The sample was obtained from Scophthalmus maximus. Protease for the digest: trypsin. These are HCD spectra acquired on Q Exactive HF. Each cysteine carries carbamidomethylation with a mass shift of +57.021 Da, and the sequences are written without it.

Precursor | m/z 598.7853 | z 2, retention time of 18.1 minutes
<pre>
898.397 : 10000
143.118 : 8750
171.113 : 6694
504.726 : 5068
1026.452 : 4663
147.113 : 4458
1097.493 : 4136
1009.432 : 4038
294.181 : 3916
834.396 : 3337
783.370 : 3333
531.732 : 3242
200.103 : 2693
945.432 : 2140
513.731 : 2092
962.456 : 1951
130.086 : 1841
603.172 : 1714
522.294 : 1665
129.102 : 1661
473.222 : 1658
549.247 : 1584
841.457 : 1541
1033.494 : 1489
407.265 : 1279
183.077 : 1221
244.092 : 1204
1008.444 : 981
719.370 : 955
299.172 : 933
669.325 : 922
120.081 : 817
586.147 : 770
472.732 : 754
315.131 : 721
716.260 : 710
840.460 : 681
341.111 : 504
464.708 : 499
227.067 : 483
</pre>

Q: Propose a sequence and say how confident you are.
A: VAQDNM(+15.99)DLFK (confidence 0.99)

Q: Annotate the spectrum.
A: 898.397 -> y7, 143.118 -> a2, 171.113 -> b2, 504.726 -> y8-H2O^2, 1026.452 -> y8, 147.113 -> y1, 1097.493 -> y9, 1009.432 -> y8-NH3, 294.181 -> y2, 834.396 -> y7-CH4SO, 783.370 -> y6, 200.103 -> internal AQ, 513.731 -> y8^2, 962.456 -> y8-CH4SO, 130.086 -> y1-NH3, 522.294 -> y4, 129.102 -> y1-H2O, 549.247 -> y9^2, 1033.494 -> y9-CH4SO, 407.265 -> y3, 244.092 -> internal QD, 1008.444 -> y8-H2O, 719.370 -> y6-CH4SO, 299.172 -> b3, 669.325 -> y5, 120.081 -> imm F, 315.131 -> internal AQD

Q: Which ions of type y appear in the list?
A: y1, y2, y3, y4, y5, y6, y7, y8 and y9.